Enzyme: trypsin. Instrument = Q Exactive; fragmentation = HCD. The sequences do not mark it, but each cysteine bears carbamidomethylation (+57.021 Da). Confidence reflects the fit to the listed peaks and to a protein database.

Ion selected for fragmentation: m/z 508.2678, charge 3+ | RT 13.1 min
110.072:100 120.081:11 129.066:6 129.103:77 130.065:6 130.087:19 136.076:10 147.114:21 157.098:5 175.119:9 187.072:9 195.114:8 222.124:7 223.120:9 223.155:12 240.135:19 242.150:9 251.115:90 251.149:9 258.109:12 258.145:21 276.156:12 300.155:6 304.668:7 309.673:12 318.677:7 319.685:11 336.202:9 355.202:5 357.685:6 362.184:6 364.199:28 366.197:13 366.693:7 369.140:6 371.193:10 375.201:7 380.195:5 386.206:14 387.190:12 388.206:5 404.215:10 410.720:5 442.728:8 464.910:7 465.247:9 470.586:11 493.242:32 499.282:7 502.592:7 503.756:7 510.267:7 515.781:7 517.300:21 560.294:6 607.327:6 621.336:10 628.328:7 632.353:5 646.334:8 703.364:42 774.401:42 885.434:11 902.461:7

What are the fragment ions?
147.114 is y1, 276.156 is y2, 404.215 is y3, 517.300 is y4, 703.364 is y6, 774.401 is y7, 902.461 is y8, 515.781 is y9++, 470.586 is y12+++, 251.115 is b2, 364.199 is b3, 493.242 is b4, 621.336 is b5, 375.201 is b6++, 410.720 is b7++, 503.756 is b9++, 560.294 is b10++, 129.103 is y1-H2O, 130.087 is y1-NH3, 258.145 is y2-H2O, 386.206 is y3-H2O, 387.190 is y3-NH3, 628.328 is y5-H2O, 885.434 is y8-NH3, 442.728 is y8-H2O++, 366.197 is b6-H2O++, 366.693 is b6-NH3++, 223.120 is a2, 336.202 is a3, 465.247 is a4, 502.592 is precursor-NH3+++, 129.066 is internal AG, 187.072 is internal GE, 223.155 is internal HI-CO, 242.150 is internal LQ, 251.149 is internal HI, 258.109 is internal QE, 300.155 is internal GEL, 362.184 is internal HIE-H2O, 371.193 is internal ELQ, 380.195 is internal HIE, 110.072 is imm(H)

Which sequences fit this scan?
[Acetyl]-AHIEKQAGELQEK (99%)